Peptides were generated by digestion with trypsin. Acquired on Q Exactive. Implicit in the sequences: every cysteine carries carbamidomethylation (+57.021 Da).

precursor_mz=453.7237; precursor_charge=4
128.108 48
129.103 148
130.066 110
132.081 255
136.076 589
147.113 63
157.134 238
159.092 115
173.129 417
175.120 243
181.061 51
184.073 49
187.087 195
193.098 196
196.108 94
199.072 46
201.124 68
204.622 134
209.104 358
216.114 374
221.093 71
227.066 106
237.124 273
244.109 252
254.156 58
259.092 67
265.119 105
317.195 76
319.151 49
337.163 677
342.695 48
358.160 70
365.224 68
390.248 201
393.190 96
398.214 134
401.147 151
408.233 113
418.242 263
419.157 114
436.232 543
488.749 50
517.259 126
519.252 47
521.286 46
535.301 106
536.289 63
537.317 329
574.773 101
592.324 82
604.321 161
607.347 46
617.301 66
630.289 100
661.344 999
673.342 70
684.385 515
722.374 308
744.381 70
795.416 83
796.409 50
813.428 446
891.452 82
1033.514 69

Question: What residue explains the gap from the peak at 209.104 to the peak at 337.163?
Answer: A difference of 128.059 is observed; it matches glutamine (Q), residue mass 128.059.

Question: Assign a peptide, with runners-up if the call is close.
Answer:
1. AHQVVEDGYEFFSKR: confident, 99%

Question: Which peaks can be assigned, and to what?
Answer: y1 = 175.120 | y3 = 390.248 | y4 = 537.317 | y5 = 684.385 | y5++ = 342.695 | y6 = 813.428 | y7++ = 488.749 | y8 = 1033.514 | y8++ = 517.259 | y9++ = 574.773 | b2 = 209.104 | b3 = 337.163 | b4 = 436.232 | b5 = 535.301 | y6-H2O = 795.416 | y6-NH3 = 796.409 | y6-H2O++ = 398.214 | y10-H2O++ = 630.289 | b3-H2O = 319.151 | int. GY-CO = 193.098 | int. GY = 221.093 | Imm-Y = 136.076

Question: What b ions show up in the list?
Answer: b2, b3, b4 and b5.